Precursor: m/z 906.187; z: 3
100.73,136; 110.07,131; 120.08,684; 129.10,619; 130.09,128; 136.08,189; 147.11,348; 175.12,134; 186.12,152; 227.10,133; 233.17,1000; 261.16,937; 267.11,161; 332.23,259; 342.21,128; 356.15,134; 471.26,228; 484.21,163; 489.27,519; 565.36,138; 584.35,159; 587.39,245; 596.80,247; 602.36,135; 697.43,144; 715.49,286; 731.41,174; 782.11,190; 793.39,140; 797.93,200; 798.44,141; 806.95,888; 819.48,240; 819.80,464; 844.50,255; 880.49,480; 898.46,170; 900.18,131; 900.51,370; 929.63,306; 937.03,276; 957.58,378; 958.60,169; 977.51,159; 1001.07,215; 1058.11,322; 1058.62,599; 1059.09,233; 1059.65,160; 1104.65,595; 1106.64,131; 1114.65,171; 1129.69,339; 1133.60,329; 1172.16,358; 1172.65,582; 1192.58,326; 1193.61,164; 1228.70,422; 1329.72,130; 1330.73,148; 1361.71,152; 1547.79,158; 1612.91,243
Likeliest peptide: FLIDINKLFPEEQAETLKAAIGKK
Match confidence: 0.50
Next best: FLIDINKLFPEEQAETIKAAIGKK (0.50)
The sequence fits with Ile and with Leu.
Observed mass: 2715.539 Da
Fragment annotation for the first candidate: {"a2": 233.17, "b2": 261.16, "y15^2+": 806.95, "imm. F": 120.08, "y1-H2O": 129.10, "b9": 1104.65, "y21^2+ isotope": 1172.65, "b4": 489.27, "y16^2+": 880.49, "y22^2+": 1228.70, "b8": 957.58, "precursor-NH3^3+": 900.51, "y21^2+": 1172.16, "y1": 147.11, "y11": 1129.69, "y19^2+": 1058.11, "y9": 929.63, "y7": 715.49, "y17^2+": 937.03, "y3": 332.23, "b7": 844.50, "y6": 587.39, "y15": 1612.91, "b4-H2O": 471.26, "y18^2+": 1001.07, "y20^2+": 1114.65, "internal PEEQ": 484.21, "b5-H2O": 584.35, "internal GK": 186.12, "y15-NH3^2+": 798.44, "y11^2+": 565.36, "b5": 602.36, "internal PEE": 356.15, "internal PE": 227.10, "precursor-H2O^3+": 900.18, "y1-NH3": 130.09, "internal LID": 342.21}

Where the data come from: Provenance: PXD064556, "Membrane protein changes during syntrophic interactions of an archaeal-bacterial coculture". The study covers Nitratidesulfovibrio vulgaris str. Hildenborough and Methanococcus maripaludis S2. The sample: material: whole cells; medium: CCMA medium, anaerobic, 37 °C; time: stationary phase. Protease for the digest: trypsin. MS instrument: Orbitrap Exploris 480 | fragmentation: HCD.